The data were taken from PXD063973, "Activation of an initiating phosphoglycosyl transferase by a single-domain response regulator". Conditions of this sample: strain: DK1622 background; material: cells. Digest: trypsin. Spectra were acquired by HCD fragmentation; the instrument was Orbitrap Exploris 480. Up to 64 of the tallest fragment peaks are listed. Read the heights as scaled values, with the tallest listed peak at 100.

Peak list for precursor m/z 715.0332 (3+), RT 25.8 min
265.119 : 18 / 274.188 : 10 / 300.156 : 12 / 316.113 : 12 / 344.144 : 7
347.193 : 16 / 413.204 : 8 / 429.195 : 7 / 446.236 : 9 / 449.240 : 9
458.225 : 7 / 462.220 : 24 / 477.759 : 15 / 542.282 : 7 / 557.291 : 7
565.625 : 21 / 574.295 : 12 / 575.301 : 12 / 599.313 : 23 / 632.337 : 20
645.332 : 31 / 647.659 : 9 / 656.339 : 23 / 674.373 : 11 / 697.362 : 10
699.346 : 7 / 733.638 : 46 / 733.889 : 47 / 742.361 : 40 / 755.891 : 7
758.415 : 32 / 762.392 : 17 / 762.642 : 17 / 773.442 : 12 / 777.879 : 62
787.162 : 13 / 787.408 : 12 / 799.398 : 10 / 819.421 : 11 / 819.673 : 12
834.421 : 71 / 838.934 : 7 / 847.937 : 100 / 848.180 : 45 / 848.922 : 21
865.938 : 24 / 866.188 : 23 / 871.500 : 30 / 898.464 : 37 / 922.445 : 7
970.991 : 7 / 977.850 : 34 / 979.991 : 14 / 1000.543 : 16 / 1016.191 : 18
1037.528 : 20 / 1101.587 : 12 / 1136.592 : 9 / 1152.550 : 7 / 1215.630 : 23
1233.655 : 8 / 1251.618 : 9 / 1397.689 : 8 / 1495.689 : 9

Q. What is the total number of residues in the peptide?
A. The peptide is 20 residues long.

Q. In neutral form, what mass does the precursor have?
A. 2142.078 Da, i.e. (m/z − 1.00728) × 3.

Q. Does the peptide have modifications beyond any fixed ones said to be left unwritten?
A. Yes, the peptide has deamidation on N17.

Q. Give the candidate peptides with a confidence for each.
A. AIYTPSIDTGDHVVVIN[Deamidated]AEK - near certain, 99%

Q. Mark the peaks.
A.
300.156	int IN[Deamidated]A
316.113	int N[Deamidated]AE
347.193	y3
413.204	int PSID
449.240	b4
462.220	y4
557.291	y5-H2O
575.301	y5
674.373	y6
699.346	y13^2
755.891	y14^2
773.442	y7
838.934	y16-H2O^2
847.937	y16^2
898.464	y17^2
970.991	y18-H2O^2
979.991	y18^2
1397.689	y13

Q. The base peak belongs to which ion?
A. The signal at m/z 847.937 is annotated y16^2: the last 16 residues (PSIDTGDHVVVINAEK), charge 2+.

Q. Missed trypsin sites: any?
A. None present.